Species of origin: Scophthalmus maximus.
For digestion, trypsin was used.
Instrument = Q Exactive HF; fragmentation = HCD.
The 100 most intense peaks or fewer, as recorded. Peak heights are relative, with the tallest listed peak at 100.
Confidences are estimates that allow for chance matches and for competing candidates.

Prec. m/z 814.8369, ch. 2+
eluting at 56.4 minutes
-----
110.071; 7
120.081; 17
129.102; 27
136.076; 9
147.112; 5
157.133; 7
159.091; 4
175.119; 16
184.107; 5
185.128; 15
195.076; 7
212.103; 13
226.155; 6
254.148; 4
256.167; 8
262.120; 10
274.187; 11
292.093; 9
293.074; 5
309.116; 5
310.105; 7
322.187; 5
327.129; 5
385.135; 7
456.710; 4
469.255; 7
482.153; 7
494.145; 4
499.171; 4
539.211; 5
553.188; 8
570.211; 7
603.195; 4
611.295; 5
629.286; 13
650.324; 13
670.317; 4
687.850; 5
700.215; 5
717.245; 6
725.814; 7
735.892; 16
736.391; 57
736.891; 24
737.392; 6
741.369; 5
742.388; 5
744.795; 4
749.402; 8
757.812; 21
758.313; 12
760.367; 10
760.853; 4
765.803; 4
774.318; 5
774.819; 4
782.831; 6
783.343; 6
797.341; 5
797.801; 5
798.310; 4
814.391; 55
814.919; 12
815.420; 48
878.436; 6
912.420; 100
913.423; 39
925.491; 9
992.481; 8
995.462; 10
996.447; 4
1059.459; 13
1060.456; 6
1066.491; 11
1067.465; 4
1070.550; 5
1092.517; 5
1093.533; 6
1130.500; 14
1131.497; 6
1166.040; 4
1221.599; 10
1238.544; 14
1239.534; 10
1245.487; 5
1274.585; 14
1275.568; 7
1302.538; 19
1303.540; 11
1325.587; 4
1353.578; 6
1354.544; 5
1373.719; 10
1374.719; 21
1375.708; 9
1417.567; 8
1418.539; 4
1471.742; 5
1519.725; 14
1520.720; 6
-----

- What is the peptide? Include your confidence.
  NPDGDAM(+15.99)PWC(+57.02)FFR [near certain]

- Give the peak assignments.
  - imm. F, 120.081
- imm. W, 159.091
- y1, 175.119
- a2, 184.107
- b2-NH3, 195.076
- b2, 212.103
- b3-H2O, 309.116
- b3-NH3, 310.105
- y2, 322.187
- b3, 327.129
- int(PDGD), 385.135
- y6 2+, 456.710
- y3, 469.255
- b5-NH3, 482.153
- b6-NH3, 553.188
- b6, 570.211
- y4, 629.286
- b7, 717.245
- y12-CH4SO 2+, 725.814
- y12 2+, 757.812
- y12 2+ M+1, 758.313
- prec-CH4SO 2+, 782.831
- y6, 912.420
- y6 M+1, 913.423
- y7, 1059.459
- y7 M+1, 1060.456
- y8-CH4SO, 1066.491
- y8, 1130.500
- y8 M+1, 1131.497
- y10-CH4SO, 1238.544
- y10, 1302.538
- y10 M+1, 1303.540
- y11, 1417.567

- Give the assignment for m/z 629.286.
  It is y4 at m/z 629.286: the last 4 residues (CFFR), charge 1+.

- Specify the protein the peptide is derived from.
  trypsin (SMAX5B_016849, A0A2U9CDZ1), residues 673 to 685; it is shared, with other genes numbering 1.

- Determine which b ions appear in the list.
  b2, b3, b6 and b7.

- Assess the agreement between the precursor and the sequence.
  The calculated m/z equals 814.8347; accordingly, the error equals +2.7 ppm.